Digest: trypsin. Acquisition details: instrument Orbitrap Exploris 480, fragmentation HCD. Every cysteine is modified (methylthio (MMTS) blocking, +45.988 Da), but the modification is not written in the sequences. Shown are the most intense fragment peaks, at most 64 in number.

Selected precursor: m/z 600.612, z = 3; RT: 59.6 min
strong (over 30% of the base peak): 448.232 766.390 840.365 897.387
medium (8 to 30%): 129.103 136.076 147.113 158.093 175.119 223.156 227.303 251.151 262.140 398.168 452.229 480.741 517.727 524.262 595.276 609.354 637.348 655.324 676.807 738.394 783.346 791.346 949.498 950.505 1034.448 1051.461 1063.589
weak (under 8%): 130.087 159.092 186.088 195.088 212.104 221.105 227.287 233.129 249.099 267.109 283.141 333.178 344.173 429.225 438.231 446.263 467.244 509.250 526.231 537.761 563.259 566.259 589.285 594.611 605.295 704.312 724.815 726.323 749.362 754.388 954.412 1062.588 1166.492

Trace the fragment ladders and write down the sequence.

The precursor is at m/z 600.612, its charge is 3+, and its neutral mass is 1798.814 Da.

Series: y; read from: C-terminus; start: water plus a proton (19.018):
y1 175.119: +156.101 = R
y3 448.232: +273.113 = possibly S + W
y4 563.259: +115.027 = D
y5 726.323: +163.064 = Y
y6 783.346: +57.023 = G
y7 840.365: +57.019 = G
y8 897.387: +57.022 = G
y9 1034.448: +137.061 = H
Gap from the last y ion to MH+: 765.37 = a gap of unknown composition

The b ions, taken from the N-terminus, build up from a proton (1.007):
b(n) 467.244: +466.237 = a gap of unknown composition
b(n) 524.262: +57.018 = G
b(n) 637.348: +113.086 = L/I
b(n) 766.390: +129.042 = E

What the steps support is {466.237}GLEHGGGYD{273.113}R; they leave the rest open. Leu and Ile weigh the same, so both are written L.

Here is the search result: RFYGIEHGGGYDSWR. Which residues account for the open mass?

466.237 = RFY (calculated 466.233)
273.113 = SW (calculated 273.111)
Peptide mass: 1798.818 Da (calculated).

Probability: 99%
Fragment ions:
136.076 → imm. Y
158.093 → y1-NH3
159.092 → imm. W
175.119 → y1
195.088 → HG internal
249.099 → EH-H2O internal
267.109 → EH internal
344.173 → y2-NH3
448.232 → y3
452.229 → b7 2+
467.244 → b3
480.741 → b8 2+
509.250 → b9 2+
517.727 → y9 2+
524.262 → b4
537.761 → b10 2+
563.259 → y4
594.611 → parent-H2O 3+
609.354 → a5
637.348 → b5
676.807 → b12 2+
726.323 → y5
738.394 → a6
749.362 → b6-NH3
766.390 → b6
783.346 → y6
840.365 → y7
897.387 → y8
1034.448 → y9